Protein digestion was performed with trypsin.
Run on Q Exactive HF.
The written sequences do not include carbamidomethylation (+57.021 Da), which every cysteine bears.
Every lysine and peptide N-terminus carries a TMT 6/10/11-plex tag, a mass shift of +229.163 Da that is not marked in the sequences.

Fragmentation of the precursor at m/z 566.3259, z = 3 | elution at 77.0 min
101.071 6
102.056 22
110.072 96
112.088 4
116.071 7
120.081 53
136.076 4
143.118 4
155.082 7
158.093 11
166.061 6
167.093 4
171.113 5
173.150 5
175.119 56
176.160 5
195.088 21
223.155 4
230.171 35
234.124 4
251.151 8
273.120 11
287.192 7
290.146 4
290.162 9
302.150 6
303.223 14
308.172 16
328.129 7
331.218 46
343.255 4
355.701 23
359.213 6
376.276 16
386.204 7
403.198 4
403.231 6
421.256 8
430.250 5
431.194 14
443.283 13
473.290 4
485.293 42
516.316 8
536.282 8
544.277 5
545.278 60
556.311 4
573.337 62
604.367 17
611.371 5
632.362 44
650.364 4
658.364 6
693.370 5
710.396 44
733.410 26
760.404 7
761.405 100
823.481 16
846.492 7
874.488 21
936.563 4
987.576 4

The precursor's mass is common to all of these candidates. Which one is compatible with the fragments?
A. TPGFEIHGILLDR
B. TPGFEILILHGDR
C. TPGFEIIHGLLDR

Pick C, TPGFEIIHGLLDR. In terms of matched b and y ions, the counts are 11 for A, 12 for B and 15 for C.

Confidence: 99%
Marked peaks: 102.056 (imm E) | 110.072 (imm H) | 112.088 (imm R-NH3) | 120.081 (imm F) | 143.118 (int GL-CO) | 155.082 (int PG) | 158.093 (y1-NH3) | 167.093 (int HG-CO) | 171.113 (int GL) | 175.119 (y1) | 195.088 (int HG) | 223.155 (int IH-CO) | 230.171 (whole tag) | 251.151 (int IH) | 273.120 (y2-NH3) | 290.146 (y2) | 302.150 (int PGF) | 303.223 (a1) | 308.172 (int IHG) | 331.218 (b1) | 355.701 (y6++) | 386.204 (y3-NH3) | 403.231 (y3) | 421.256 (int IIHG) | 431.194 (int PGFE) | 485.293 (b3) | 516.316 (y4) | 544.277 (int PGFEI) | 556.311 (y5-NH3) | 573.337 (y5) | 604.367 (a4) | 632.362 (b4) | 693.370 (y6-NH3) | 710.396 (y6) | 733.410 (a5) | 761.405 (b5) | 823.481 (y7) | 846.492 (a6) | 874.488 (b6) | 936.563 (y8) | 987.576 (b7)